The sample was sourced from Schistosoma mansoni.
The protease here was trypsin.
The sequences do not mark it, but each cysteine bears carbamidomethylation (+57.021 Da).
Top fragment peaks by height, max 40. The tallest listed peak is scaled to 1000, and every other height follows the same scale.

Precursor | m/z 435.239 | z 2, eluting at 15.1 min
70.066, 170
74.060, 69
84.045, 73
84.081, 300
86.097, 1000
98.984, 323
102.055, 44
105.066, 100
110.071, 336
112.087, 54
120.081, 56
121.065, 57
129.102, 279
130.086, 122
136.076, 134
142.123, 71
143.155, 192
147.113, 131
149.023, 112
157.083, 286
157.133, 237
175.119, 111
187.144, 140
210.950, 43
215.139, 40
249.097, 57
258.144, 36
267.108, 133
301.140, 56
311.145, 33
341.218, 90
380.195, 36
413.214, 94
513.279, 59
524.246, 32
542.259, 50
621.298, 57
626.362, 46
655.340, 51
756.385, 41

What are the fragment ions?
147.113 (y1); 413.214 (y3); 542.259 (y4); 655.340 (y5); 756.385 (y6); 215.139 (b2); 129.102 (y1-H2O); 130.086 (y1-NH3); 258.144 (y2-H2O); 524.246 (y4-H2O); 187.144 (a2); 380.195 (internal IEH); 74.060 (imm(T)); 84.045 (imm(E-H2O)); 84.081 (imm(K-NH3)); 86.097 (imm(L/I)); 102.055 (imm(E)); 110.071 (imm(H))

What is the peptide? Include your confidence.
LTIEHEK [fairly high, 95%]